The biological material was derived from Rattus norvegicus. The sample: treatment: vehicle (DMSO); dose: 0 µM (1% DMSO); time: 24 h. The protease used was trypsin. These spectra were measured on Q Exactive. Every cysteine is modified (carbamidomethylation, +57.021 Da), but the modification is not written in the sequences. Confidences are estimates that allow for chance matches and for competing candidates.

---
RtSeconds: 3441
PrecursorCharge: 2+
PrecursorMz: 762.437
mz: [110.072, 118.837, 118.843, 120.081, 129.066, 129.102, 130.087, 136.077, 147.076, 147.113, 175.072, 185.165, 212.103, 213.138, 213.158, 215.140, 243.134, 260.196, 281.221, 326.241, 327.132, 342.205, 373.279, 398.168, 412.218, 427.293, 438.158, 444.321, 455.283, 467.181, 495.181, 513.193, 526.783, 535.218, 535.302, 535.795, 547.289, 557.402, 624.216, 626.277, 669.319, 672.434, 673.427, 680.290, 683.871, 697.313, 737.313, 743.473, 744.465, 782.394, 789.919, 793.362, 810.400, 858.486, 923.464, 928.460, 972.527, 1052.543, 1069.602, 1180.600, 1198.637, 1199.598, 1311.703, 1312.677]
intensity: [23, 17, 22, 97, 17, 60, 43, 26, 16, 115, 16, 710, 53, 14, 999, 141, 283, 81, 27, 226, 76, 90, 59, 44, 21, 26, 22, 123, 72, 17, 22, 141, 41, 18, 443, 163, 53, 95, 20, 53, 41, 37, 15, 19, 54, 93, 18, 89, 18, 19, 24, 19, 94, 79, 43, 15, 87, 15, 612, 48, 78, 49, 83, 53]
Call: LVLEPNDADIALLK
ID confidence: 99%
Calculated monoisotopic mass: 1522.8607 Da
Protein match: Plasminogen (Plg, Q01177)
Residues: 659-672
Species: Rattus norvegicus
Observed mass: 1522.859 Da
Order taken from the database: L1-V2
Assignments:
* 129.102 = y1-18
* 130.087 = y1-17
* 147.113 = y1
* 185.165 = a2
* 212.103 = int PN
* 213.158 = b2
* 215.140 = int LE-28
* 243.134 = int LE
* 260.196 = y2
* 326.241 = b3
* 327.132 = int PND
* 342.205 = int VLE
* 373.279 = y3
* 398.168 = int PNDA
* 427.293 = y4-17
* 444.321 = y4
* 455.283 = b4
* 513.193 = int PNDAD
* 526.783 = y10-17^2
* 535.302 = y10^2
* 557.402 = y5
* 626.277 = int PNDADI
* 672.434 = y6
* 743.473 = y7
* 858.486 = y8
* 972.527 = y9
* 1052.543 = y10-17
* 1069.602 = y10
* 1180.600 = y11-18
* 1198.637 = y11
* 1311.703 = y12